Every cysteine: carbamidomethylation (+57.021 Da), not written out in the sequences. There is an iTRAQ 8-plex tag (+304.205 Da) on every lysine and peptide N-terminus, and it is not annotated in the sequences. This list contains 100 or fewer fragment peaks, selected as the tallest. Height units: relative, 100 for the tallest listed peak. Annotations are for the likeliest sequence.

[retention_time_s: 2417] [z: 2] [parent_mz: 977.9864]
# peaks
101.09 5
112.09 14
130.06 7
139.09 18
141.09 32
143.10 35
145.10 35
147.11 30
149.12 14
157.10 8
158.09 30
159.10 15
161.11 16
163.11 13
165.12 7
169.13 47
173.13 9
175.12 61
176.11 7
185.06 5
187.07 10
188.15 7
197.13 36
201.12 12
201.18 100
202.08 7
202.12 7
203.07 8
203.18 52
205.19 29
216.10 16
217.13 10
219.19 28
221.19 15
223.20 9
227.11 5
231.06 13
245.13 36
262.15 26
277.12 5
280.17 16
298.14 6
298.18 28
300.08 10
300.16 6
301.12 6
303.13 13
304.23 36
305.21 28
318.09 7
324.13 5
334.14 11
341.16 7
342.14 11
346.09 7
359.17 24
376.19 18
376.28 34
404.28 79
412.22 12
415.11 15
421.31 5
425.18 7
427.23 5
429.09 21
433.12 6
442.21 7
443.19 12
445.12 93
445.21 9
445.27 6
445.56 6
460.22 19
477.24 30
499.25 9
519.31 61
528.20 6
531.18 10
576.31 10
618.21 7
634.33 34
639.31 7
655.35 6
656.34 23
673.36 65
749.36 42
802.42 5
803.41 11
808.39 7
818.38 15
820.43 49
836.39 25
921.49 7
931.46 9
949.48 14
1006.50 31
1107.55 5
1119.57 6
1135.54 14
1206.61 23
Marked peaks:
- 175.12: y1 +R
- 262.15: y2 +S
- 376.19: y3 +N
- 477.24: y4 +T
- 576.31: y5 +V
- 673.36: y6 +P
- 820.43: y7 +F
- 1119.57: y10 +LGE
- 1206.61: y11 +S
- 404.28: b1 +V
- 519.31: b2 +D
- 634.33: b3 +D
- 749.36: b4 +D
- 836.39: b5 +S
- 949.48: b6 +L
- 1006.50: b7 +G
- 1135.54: b8 +E
- 158.09: y1-NH3
- 245.13: y2-NH3
- 359.17: y3-NH3
- 460.22: y4-NH3
- 655.35: y6-H2O
- 656.34: y6-NH3
- 802.42: y7-H2O
- 803.41: y7-NH3
- 818.38: b5-H2O
- 931.46: b6-H2O
- 376.28: a1
- 808.39: a5
- 921.49: a6
- 1107.55: a8
- 169.13: internal PV-CO
- 173.13: internal SL-CO
- 185.06: internal DS-H2O
- 187.07: internal GE
- 197.13: internal PV
- 201.12: internal SL
- 202.08: internal NS
- 203.07: internal DS
- 216.10: internal TN
- 231.06: internal DD
- 277.12: internal EF
- 280.17: internal PVT-H2O
- 298.18: internal PVT
- 300.08: internal DDS-H2O
- 300.16: internal LGE
- 303.13: internal TNS
- 318.09: internal DDS
- 334.14: internal GEF
- 346.09: internal DDD
- 412.22: internal PVTN
- 433.12: internal DDDS
- 499.25: internal PVTNS
- 112.09: R-NH3 immonium
- 305.21: intact tag
Candidate: VDDDSLGEFPVTNSR 0.99
Mods: only the fixed ones | Molecular formula: C76[13C]7H131N22[15N]O31 | Calculated monoisotopic mass: 1953.9587 Da | Mass error: -0.2 ppm | Matched intensity: 59% | Bonds covered: 14 of 14 | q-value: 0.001 | Source protein: Double PHD fingers 2 (Dpf2, A0ABK0LDI8) | Measured neutral mass: 1953.958 Da | Order not shown by the fragments: none

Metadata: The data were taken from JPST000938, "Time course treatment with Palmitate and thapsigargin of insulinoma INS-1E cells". Source organism: Rattus rattus. The sample: material: INS-1E insulinoma cells; strain: INS-1E. The proteins had been digested by trypsin. Spectra from LTQ Orbitrap Velos, fragmentation method HCD.